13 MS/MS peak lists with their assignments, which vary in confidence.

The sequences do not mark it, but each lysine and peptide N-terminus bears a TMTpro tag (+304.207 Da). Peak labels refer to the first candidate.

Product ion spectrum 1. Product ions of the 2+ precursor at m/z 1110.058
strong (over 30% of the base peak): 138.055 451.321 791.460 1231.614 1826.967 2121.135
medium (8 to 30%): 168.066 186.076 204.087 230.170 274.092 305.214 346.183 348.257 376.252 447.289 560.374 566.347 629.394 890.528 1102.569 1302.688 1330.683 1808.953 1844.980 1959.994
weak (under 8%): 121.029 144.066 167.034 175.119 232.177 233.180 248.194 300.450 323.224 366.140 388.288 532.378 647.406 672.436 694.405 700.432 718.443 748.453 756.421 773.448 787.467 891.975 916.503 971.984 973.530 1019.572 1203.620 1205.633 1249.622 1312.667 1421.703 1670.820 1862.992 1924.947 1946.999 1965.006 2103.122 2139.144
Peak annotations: 305.214: tag ion, 348.257: a1, 376.252: b1, 447.289: b2, 451.321: y1, 532.378: a3, 560.374: b3, 566.347: y2, 629.394: b4-H2O, 647.406: b4, 694.405: y3, 700.432: b5-H2O, 718.443: b5, 773.448: y4-H2O, 787.467: b6-H3PO4, 791.460: y4, 890.528: y5, 916.503: b7-H3PO4, 973.530: b8-H3PO4, 1019.572: y6, 1102.569: b9-H3PO4, 1205.633: y8, 1231.614: b10-H3PO4, 1330.683: b11-H3PO4, 1670.820: b14-H3PO4
Matches: {"AALSAS(ph)EGEEVPQDK": "95%"}

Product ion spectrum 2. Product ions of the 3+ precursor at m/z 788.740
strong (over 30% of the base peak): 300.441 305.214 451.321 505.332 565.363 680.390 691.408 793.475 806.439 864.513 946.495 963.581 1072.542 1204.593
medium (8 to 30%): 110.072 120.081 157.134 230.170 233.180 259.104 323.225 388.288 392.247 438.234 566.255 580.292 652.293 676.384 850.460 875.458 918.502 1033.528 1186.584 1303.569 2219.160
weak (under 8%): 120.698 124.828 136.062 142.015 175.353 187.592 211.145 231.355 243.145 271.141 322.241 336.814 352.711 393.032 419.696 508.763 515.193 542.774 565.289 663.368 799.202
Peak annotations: 259.104: int SGGG, 271.141: int GGGV, 305.214: tag ion, 392.247: b1, 451.321: y1, 505.332: b2, 565.363: y2, 663.368: y3-NH3, 680.390: y3, 691.408: b3, 793.475: y4, 806.439: b4, 864.513: y5, 875.458: b5-H3PO4, 946.495: b6-H3PO4, 963.581: y6, 1033.528: b7-H3PO4, 1204.593: b10-H3PO4
Matches: {"SLWDS(ph)ASGGGVVAIDNK": "99%"}

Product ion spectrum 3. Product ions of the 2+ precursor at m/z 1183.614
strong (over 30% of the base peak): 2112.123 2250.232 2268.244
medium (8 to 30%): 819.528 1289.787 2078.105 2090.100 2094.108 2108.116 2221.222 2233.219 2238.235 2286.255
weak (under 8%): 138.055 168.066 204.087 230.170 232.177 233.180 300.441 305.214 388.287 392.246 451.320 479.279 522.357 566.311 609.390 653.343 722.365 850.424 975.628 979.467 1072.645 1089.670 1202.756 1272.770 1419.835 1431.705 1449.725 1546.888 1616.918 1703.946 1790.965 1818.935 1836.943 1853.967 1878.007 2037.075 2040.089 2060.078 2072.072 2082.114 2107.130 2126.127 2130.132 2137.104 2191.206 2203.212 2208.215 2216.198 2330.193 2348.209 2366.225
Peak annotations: 305.214: tag ion, 392.246: b1, 451.320: y1, 479.279: b2, 522.357: y2, 566.311: b3, 609.390: y3, 653.343: b4, 722.365: b5-H3PO4, 819.528: y5, 850.424: b6-H3PO4, 975.628: y6, 979.467: b7-H3PO4, 1072.645: y7-NH3, 1089.670: y7, 1202.756: y8, 1272.770: y9-NH3, 1289.787: y9, 1449.725: b11-H3PO4, 1546.888: y11, 2366.225: prec
Matches: {"SSSSS(ph)QESLNRPLSAK": "85%"}

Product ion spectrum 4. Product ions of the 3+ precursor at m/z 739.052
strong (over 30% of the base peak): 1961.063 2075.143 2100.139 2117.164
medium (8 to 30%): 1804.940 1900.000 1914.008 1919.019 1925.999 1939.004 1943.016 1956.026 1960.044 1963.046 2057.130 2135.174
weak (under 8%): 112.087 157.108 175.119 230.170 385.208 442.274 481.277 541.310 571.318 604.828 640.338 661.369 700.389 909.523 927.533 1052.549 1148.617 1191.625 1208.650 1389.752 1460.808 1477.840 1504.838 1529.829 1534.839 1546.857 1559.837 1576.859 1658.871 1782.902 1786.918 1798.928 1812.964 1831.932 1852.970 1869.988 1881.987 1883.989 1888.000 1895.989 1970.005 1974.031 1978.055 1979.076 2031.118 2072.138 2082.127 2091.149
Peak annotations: 112.087: imm(R-NH3), 157.108: y1-H2O, 175.119: y1, 442.274: b1, 541.310: y5, 571.318: b2, 604.828: y12 2+, 640.338: b3-H3PO4, 909.523: b5-H3PO4, 1191.625: y12-NH3, 1208.650: y12, 1460.808: y14-NH3, 1477.840: y14, 1546.857: y15-H3PO4, 1576.859: b12-H3PO4, 1970.005: b15
Matches: {"HES(ph)LRPAAGQSRPPTAR": "90%"}

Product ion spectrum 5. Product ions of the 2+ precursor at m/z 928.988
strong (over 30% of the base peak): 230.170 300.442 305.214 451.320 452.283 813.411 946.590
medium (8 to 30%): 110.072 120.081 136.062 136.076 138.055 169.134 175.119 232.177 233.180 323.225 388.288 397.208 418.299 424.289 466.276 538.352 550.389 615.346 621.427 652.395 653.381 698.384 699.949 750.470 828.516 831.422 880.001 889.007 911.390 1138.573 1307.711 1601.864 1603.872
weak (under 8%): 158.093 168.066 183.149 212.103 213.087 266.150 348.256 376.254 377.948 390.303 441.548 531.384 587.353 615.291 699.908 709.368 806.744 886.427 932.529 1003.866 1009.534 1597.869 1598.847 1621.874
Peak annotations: 120.081: imm(F), 136.076: imm(Y), 213.087: int DP, 305.214: tag ion, 397.208: int PVEA, 424.289: a1, 451.320: y1, 452.283: b1, 550.389: y2, 587.353: a2, 615.346: b2, 621.427: y3, 698.384: b3-H3PO4, 750.470: y4, 813.411: b4-H3PO4, 880.001: prec-H3PO4 2+, 911.390: b4, 946.590: y6, 1009.534: b6-H3PO4, 1138.573: b7-H3PO4, 1307.711: y9-H3PO4
Matches: {"FYT(ph)DPVEAVK": "99%"}

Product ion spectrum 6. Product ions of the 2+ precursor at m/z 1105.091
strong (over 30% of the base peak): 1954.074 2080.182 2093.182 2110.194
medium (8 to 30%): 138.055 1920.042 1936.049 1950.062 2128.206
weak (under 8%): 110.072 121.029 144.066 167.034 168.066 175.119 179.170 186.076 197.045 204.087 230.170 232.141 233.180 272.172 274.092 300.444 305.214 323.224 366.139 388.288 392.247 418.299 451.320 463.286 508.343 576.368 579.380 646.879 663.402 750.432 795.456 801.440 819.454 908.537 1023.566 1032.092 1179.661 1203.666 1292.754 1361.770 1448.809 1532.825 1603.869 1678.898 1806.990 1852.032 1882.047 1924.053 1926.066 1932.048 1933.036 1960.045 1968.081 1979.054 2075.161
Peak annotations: 305.214: tag ion, 392.247: b1, 451.320: y1, 463.286: b2, 508.343: y2, 576.368: b3, 579.380: y3, 646.879: y9 2+, 663.402: b4, 750.432: b5, 795.456: y5, 819.454: b6-H3PO4, 908.537: y6, 1023.566: y7, 1179.661: y8, 1203.666: b9-H3PO4, 1292.754: y9, 1361.770: y10-H3PO4, 1448.809: y11-H3PO4, 1532.825: b12-H3PO4, 1603.869: b13-H3PO4
Matches: {"SALSSS(ph)LRDLSEAGK": "90%"}

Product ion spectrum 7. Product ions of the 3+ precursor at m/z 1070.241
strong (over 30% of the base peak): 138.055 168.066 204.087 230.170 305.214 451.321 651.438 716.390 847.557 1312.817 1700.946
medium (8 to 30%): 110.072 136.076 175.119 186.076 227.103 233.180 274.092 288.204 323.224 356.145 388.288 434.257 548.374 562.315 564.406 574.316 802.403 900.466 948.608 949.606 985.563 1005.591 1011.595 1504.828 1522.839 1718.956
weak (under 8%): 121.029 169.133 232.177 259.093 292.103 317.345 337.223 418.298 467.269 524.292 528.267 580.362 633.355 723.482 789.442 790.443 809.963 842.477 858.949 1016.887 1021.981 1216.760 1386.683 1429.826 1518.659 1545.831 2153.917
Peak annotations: 305.214: tag ion, 434.257: b1, 451.321: y1, 562.315: b3, 564.406: y2, 633.355: b4, 651.438: y3, 716.390: b5-H3PO4, 789.442: int PSKGD, 847.557: y5, 948.608: y6, 1312.817: y10, 1504.828: b10-H3PO4
Matches: {"EGAAT(ph)PSKGDLT(ph)PPAVTPVSLK": "90%"}

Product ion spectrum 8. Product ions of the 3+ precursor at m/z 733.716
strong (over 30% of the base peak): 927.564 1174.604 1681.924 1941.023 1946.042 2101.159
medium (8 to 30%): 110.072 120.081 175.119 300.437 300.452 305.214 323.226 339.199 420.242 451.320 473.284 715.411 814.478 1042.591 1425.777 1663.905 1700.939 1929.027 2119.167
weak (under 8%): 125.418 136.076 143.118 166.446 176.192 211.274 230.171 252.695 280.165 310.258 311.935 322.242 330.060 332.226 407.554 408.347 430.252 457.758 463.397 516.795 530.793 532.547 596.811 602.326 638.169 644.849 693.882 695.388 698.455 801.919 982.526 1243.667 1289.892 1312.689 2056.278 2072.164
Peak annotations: 175.119: y1, 305.214: tag ion, 339.199: b3 2+, 420.242: b1, 430.252: b5-H3PO4 2+, 473.284: y5, 602.326: y6, 693.882: b10-H3PO4 2+, 715.411: y7, 814.478: y8, 927.564: y9, 1042.591: y10, 1174.604: b8-H3PO4, 1681.924: y16-H3PO4
Matches: {"DTRLS(ph)AEDLVLEGAGLR": "95%"}

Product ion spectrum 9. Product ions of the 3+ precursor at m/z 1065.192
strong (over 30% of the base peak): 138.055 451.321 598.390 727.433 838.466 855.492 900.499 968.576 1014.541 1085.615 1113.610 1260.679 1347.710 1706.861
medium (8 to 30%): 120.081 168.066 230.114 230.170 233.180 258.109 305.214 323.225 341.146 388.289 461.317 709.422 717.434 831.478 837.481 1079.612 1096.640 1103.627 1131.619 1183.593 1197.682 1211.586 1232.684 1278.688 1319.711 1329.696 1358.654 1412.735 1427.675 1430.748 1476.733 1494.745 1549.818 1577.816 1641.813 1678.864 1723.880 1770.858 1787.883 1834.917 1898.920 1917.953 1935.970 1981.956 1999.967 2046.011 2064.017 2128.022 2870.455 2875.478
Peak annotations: 120.081: imm(F), 230.114: int QT, 258.109: int EQ, 305.214: tag ion, 451.321: y1, 461.317: b1, 598.390: y2, 709.422: y3-H2O, 717.434: b5, 727.433: y3, 831.478: b6, 837.481: y4-H2O, 838.466: y4-NH3, 855.492: y4, 900.499: b7-H3PO4, 968.576: y5, 1014.541: b8-H3PO4, 1079.612: y6-NH3, 1096.640: y6, 1113.610: b9-H3PO4, 1183.593: a9, 1197.682: y7, 1211.586: b9, 1260.679: b10-H3PO4, 1347.710: b11-H3PO4, 1358.654: b10, 1427.675: b11-H2O, 1494.745: b12-H3PO4, 1641.813: b13-H3PO4, 1770.858: b14-H3PO4, 1898.920: b15-H3PO4, 1999.967: b16-H3PO4, 2128.022: b17-H3PO4
Matches: {"RAGGANS(ph)NVFSM(ox)FEQTQIQEFK": "98%"}

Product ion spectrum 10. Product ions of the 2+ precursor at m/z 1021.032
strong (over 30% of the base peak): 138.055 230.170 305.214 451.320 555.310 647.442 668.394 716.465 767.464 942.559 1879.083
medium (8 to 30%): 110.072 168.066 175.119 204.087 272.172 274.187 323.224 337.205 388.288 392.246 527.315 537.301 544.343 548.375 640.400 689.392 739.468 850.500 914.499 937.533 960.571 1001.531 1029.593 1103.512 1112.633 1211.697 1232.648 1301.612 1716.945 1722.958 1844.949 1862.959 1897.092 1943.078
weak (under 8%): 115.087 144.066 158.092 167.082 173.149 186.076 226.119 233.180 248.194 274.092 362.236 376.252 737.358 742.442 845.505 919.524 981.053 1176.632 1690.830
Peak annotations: 305.214: tag ion, 392.246: b1, 451.320: y1, 527.315: a2, 537.301: b2-H2O, 555.310: b2, 640.400: a3, 647.442: y3, 668.394: b3, 716.465: y4-H3PO4, 739.468: a4, 767.464: b4, 845.505: y5-H3PO4, 850.500: b5-CH4SO, 914.499: b5, 937.533: b6-CH4SO, 942.559: y6-H3PO4, 1001.531: b6, 1029.593: y7-H3PO4, 1176.632: y8-H3PO4
Matches: {"SYIVM(ox)SPES(ph)PVK": "99%"}

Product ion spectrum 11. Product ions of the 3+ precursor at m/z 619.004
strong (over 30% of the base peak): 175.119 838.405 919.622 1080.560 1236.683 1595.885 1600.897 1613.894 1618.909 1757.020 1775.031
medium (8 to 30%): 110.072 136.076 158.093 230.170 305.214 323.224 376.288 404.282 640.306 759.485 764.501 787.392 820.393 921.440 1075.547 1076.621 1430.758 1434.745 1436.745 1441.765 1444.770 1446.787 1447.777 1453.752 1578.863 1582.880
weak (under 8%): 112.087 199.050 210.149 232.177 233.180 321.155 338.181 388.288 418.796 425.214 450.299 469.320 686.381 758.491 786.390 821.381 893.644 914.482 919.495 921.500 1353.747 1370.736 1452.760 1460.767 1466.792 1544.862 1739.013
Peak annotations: 112.087: imm(R-NH3), 136.076: imm(Y), 158.093: y1-NH3, 175.119: y1, 305.214: tag ion, 321.155: y2-NH3, 338.181: y2, 376.288: a1, 404.282: b1, 418.796: b2 2+, 425.214: y3, 640.306: y5, 820.393: y7-H2O, 821.381: y7-NH3, 838.405: y7, 919.622: b3-H3PO4, 921.440: y8-H3PO4, 1353.747: y9-H3PO4
Matches: {"VKT(ph)PTSQSYR": "98%"}

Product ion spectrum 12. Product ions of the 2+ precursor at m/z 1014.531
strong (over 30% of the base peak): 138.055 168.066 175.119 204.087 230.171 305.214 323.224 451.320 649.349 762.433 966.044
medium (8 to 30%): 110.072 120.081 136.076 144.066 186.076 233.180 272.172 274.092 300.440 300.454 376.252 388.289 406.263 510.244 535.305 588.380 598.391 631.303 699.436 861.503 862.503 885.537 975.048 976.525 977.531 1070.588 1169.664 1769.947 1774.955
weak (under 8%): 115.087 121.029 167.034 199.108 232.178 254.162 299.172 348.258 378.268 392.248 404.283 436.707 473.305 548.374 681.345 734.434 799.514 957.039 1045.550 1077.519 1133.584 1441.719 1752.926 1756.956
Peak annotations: 120.081: imm(F), 305.214: tag ion, 378.268: a1, 406.263: b1, 451.320: y1, 535.305: b2, 598.391: y2, 649.349: b3, 699.436: y3, 734.434: a4, 762.433: b4, 861.503: b5, 885.537: y5, 976.525: b6, 977.531: b6 iso1, 1045.550: b7-H3PO4
Matches: {"TENLVDS(ph)SVTFK": "98%"}

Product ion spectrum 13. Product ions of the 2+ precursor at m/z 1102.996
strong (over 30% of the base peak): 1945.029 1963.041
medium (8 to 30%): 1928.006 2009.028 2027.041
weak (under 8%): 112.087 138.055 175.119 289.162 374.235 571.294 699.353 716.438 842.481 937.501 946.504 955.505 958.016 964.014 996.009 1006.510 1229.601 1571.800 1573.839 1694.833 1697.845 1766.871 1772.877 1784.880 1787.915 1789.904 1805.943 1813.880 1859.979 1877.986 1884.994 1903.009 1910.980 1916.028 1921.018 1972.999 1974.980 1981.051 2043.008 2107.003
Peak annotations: 112.087: imm(R-NH3), 175.119: y1, 289.162: y2, 571.294: y5-CH4SO, 699.353: y6-CH4SO, 716.438: b4-H3PO4
Matches: {"S(ph)VSRGSY(ph)QLQAQM(ox)NR": "25%", "S(ph)VSRGS(ph)YQLQAQM(ox)NR": "20%"}
The fragments leave the site open.

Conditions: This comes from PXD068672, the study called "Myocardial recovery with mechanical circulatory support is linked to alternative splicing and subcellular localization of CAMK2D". The biological source of the sample is Homo sapiens. Protease used: trypsin. Acquisition instrument: Q Exactive HF-X. Multiply charged fragments may be listed at their singly charged m/z, since the data were charge-deconvoluted.